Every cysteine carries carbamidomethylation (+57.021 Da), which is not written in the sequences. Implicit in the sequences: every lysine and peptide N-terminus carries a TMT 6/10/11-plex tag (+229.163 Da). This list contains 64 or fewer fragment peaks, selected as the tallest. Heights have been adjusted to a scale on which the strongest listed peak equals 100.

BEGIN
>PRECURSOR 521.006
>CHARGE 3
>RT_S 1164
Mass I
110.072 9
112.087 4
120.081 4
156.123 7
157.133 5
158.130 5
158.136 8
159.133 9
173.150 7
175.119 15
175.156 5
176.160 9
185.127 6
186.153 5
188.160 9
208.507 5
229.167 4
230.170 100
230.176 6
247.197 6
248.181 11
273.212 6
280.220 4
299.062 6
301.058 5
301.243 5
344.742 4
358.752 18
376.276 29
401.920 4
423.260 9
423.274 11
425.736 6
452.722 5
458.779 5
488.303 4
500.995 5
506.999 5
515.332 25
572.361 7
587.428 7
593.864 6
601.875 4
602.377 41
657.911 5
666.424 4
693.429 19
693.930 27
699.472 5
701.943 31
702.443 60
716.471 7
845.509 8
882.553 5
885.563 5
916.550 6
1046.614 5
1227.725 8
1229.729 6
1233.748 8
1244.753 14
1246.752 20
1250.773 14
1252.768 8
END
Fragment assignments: 376.276 [y1+]; 358.752 [y4++]; 423.274 [y5++]; 587.428 [b1+]; 716.471 [b2+]; 845.509 [b3+]; 423.260 [b3++]; 916.550 [b4+]; 458.779 [b4++]; 699.472 [y4-NH3+]; 515.332 [prec-NH3+++]; 112.087 [immonium R-NH3]; 230.170 [whole tag]
Leading candidate: KEEAIRK
How sure: probable
Competing matches: n/a
Calculated mass: 1559.9968 Da | Explained intensity: 32% | Backbone bonds with an ion: 5 of 6 | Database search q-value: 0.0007 | Source protein: Desmoplakin (DSP, P15924) | Measured neutral mass: 1559.996 Da | Order taken from the database: I5-R6

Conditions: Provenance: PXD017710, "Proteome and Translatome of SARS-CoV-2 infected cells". Species sampled: Homo sapiens. The sample: run type: fraction series; material: cells; fraction: 5. The sample was digested using trypsin. The fragmentation method was HCD, and the measurements were made on Q Exactive HF.